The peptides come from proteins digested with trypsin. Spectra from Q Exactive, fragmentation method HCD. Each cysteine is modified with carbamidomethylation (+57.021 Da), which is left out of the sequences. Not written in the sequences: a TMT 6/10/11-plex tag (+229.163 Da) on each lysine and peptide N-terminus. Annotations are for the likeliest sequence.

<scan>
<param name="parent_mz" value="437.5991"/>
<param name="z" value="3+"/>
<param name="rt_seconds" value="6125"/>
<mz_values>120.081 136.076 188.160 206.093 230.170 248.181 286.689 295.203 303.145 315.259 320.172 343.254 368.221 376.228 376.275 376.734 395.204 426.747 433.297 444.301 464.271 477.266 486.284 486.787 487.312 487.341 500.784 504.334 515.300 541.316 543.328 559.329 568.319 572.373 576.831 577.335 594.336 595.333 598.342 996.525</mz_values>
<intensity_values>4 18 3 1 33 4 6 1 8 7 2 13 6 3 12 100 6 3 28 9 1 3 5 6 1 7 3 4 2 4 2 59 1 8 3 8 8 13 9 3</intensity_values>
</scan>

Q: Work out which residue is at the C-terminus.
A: The residue is lysine (K).

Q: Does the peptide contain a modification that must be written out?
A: None to report.

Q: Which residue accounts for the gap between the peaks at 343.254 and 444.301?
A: Peak-to-peak difference 101.047; matches threonine (T), residue mass 101.048.

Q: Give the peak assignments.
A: 136.076 imm Y; 230.170 intact tag; 286.689 y3-17^2; 295.203 y3^2; 315.259 a1; 320.172 int. YR; 343.254 b1; 368.221 y4-17^2; 376.275 y1; 376.734 y4^2; 433.297 y2; 444.301 b2; 541.316 b3-18; 559.329 b3; 572.373 y3-17

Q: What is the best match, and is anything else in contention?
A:
* LTDYRGK - firm, 99%

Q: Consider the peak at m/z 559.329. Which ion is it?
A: The peak at m/z 559.329 is assigned to b3, which represents the first 3 residues (LTD), charge 1+.